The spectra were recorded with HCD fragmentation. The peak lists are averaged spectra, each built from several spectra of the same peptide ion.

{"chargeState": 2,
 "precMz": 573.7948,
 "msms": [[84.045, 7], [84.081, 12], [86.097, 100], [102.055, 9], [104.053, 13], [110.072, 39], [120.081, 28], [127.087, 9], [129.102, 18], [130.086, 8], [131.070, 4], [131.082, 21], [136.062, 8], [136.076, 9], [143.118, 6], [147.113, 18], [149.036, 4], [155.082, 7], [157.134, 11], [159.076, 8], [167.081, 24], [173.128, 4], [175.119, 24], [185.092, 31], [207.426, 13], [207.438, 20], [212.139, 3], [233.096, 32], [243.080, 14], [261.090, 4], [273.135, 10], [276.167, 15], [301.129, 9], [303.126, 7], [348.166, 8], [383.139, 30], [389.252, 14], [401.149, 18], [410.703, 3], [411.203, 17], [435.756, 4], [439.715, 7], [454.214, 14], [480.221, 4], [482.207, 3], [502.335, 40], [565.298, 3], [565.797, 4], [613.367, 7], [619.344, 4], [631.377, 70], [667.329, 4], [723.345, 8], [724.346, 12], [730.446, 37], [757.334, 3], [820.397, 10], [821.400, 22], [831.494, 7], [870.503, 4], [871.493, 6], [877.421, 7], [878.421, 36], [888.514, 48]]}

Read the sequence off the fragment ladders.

The neutral mass is 1145.575 Da for the 2+ precursor at m/z 573.7948.

y ions, from the C-terminus, starting at water plus a proton (19.018):
y1 175.119: +156.101 = R
y2 276.167: +101.048 = T
y3 389.252: +113.085 = L/I
y4 502.335: +113.083 = L/I
y5 631.377: +129.042 = E
y6 730.446: +99.069 = V
y7 831.494: +101.048 = T
y8 888.514: +57.020 = G
What is left from the last y ion to MH+: 258.07 = perhaps E + E

These singly charged ions give only part of the sequence: [gap 258.07]GTVELLTR. Leu and Ile weigh the same, so both are written L.

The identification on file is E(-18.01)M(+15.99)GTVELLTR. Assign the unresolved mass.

258.07 Da is E(-18.01)M(+15.99), whose residues add up to 258.067.
Its calculated mass is 1145.575 Da, and the precursor gives 1145.575.

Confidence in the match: almost certain
Peak identities:
- y1 +R, 175.119
- y2 +T, 276.167
- y3 +L, 389.252
- y4 +L, 502.335
- y5 +E, 631.377
- y6 +V, 730.446
- y7 +T, 831.494
- y8 +G, 888.514
- y5-H2O, 613.367
- y8-H2O, 870.503
- y8-NH3, 871.493
- y8-H2O^2+, 435.756
- a1, 84.045
- imm. L/I, 86.097
- imm. E, 102.055
- imm. M, 104.053